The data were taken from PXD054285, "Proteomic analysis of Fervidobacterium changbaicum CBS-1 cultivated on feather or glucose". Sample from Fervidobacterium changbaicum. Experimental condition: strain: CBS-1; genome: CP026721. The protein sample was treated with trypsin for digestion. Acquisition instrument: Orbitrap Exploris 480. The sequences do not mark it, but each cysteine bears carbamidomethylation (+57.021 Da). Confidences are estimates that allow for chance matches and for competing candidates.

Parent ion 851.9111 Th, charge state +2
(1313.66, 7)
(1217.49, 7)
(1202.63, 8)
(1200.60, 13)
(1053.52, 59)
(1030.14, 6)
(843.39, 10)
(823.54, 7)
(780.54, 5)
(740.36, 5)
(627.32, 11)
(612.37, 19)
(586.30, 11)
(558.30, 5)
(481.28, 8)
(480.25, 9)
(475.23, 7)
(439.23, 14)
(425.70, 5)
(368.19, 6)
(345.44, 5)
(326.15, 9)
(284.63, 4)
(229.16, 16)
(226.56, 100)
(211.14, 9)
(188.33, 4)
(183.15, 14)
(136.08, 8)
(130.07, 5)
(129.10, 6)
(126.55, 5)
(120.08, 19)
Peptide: GAGGM[Oxidation]LFPITDFGFEK (0.90)
Elemental formula: C79H115N17O23S
Monoisotopic mass: 1701.8072 Da
Intensity explained: 38%
Bonds covered: 5 of 15
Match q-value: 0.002
From protein: Outer membrane protein beta-barrel domain-containing protein (CBS1_02280, A0ABX5QQQ7)
Taxon: Fervidobacterium changbaicum
Precursor neutral mass: 1701.808 Da
Peptide ends: one end was not made by the enzyme
What each peak is: y4 = 480.25 | y5 = 627.32 | y7 = 843.39 | y9 = 1053.52 | y10 = 1200.60 | y1-H2O = 129.10 | b5-CH4SO = 326.15 | b6-CH4SO = 439.23 | b7-CH4SO = 586.30 | Imm-F = 120.08